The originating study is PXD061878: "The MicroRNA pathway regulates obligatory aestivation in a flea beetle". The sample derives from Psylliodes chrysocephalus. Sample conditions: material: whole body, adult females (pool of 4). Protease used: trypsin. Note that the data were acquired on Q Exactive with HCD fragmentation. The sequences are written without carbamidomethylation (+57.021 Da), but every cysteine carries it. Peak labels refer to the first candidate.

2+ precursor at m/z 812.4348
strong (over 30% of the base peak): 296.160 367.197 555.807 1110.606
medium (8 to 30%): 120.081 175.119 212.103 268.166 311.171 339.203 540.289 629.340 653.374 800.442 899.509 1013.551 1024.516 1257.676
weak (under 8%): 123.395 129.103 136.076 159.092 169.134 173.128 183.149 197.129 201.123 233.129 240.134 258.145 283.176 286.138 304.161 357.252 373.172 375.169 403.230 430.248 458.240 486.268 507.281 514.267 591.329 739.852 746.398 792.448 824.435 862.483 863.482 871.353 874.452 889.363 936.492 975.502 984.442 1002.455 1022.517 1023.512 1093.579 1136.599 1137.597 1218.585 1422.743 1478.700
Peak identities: 120.081: Imm-F | 175.119: y(1) | 197.129: a(2) | 212.103: int PN | 268.166: a(3) | 296.160: b(3) | 304.161: y(2) | 311.171: int PNV | 339.203: a(4) | 367.197: b(4) | 403.230: y(3) | 458.240: int FPNV | 486.268: a(5) | 507.281: y(8)++ | 514.267: b(5) | 540.289: y(4) | 555.807: y(9)++ | 629.340: y(10)++ | 653.374: y(5) | 800.442: y(6) | 824.435: b(8) | 899.509: y(7) | 1013.551: y(8) | 1093.579: y(9)-NH3 | 1110.606: y(9) | 1257.676: y(10)
Proposed peptide: (-17.03)-QLAAFPNVFIHVER
Est. probability: 99%
PTMs: cyclisation to pyroglutamate on the N-terminus | Molecular formula: C77H114N20O19 | Calculated mass: 1622.8569 Da | Precursor mass error: -1.1 ppm | Share of listed intensity explained: 74% | From protein: K Homology domain-containing protein (PSYICH_LOCUS8417, A0A9P0GEJ7) | Species: Psylliodes chrysocephalus | Precursor neutral mass: 1622.855 Da | Residues the ladder does not order: Q1-A3
Looks chimeric with: SIGDILCASLPTFAR/2 at m/z 810.92, with 201.123: b(2) | 258.145: b(3) | 373.172: b(4) | 591.329: y(5) | 862.483: y(8)